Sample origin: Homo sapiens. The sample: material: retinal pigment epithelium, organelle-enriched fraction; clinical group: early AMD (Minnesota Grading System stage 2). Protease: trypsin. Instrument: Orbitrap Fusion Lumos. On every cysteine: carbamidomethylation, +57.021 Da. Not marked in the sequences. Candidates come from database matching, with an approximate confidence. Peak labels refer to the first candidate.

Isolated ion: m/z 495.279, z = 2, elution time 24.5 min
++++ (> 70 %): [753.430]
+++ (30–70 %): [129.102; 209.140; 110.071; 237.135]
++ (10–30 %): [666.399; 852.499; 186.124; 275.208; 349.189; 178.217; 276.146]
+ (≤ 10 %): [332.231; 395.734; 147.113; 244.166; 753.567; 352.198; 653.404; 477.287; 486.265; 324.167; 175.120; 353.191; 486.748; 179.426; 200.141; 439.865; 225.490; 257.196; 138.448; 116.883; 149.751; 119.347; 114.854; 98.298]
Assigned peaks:
175.120,y1 +R
666.399,y6
753.430,y7 +S
852.499,y8 +V
237.135,b2 +HV
324.167,b3 +S
352.198,y3-17
209.140,a2
110.071,H immonium
Ranked matches:
  HVSPVTPPR, 98%
Modifications: none
Chemical formula: C44H72N14O12
Explained intensity: 56%
Cleavages seen: 4 of 8
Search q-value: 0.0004
From protein: Disintegrin and metalloproteinase domain-containing protein 9 (ADAM9, Q13443)
Organism: Homo sapiens
Precursor neutral mass: 988.543 Da
Order taken from the database: P4-P8